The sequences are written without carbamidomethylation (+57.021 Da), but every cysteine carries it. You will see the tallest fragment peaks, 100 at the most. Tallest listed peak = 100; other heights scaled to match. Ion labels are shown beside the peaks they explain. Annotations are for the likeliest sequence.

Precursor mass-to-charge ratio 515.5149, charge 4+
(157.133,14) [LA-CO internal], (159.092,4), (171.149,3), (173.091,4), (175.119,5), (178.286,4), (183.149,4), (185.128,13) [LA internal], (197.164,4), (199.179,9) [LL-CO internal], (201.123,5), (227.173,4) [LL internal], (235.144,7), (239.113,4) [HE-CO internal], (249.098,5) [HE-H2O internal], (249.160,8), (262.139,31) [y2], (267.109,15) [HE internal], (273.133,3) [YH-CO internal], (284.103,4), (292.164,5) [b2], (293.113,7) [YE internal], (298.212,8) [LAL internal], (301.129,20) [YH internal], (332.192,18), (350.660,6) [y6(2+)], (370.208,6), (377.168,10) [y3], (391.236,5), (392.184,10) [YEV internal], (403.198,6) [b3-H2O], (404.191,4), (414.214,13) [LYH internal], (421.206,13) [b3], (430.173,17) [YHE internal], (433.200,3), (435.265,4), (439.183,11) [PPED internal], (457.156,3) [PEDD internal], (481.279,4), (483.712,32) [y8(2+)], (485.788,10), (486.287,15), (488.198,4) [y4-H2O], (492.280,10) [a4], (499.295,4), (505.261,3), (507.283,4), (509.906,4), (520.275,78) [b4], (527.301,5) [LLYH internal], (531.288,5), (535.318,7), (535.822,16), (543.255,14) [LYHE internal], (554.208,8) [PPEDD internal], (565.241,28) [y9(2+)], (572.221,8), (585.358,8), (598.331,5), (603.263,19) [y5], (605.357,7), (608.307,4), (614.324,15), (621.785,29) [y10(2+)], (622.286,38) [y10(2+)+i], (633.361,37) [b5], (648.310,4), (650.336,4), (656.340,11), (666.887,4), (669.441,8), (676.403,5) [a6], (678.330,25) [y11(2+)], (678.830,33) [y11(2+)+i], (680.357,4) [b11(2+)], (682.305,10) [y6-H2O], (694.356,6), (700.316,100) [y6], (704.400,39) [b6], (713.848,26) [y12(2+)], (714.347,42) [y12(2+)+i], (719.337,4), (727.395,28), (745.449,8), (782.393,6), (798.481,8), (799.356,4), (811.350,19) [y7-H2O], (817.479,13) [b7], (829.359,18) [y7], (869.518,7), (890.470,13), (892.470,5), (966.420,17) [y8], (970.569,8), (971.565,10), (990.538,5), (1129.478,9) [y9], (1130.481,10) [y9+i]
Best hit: KYEVLALLYHEPPEDDK - 99%
Modifications: none
Chemical formula: C95H143N21O30
Explained intensity: 72%
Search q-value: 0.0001
Organism: Mus musculus
Neutral mass: 2058.030 Da
Stretches of unproven order: K1-Y2, P13-E14, D16-K17

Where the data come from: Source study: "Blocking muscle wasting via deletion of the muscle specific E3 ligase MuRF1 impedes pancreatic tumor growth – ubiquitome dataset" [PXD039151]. The analysed material came from Mus musculus. The proteins underwent trypsin digestion. Recorded with HCD fragmentation (instrument: Orbitrap Fusion Lumos).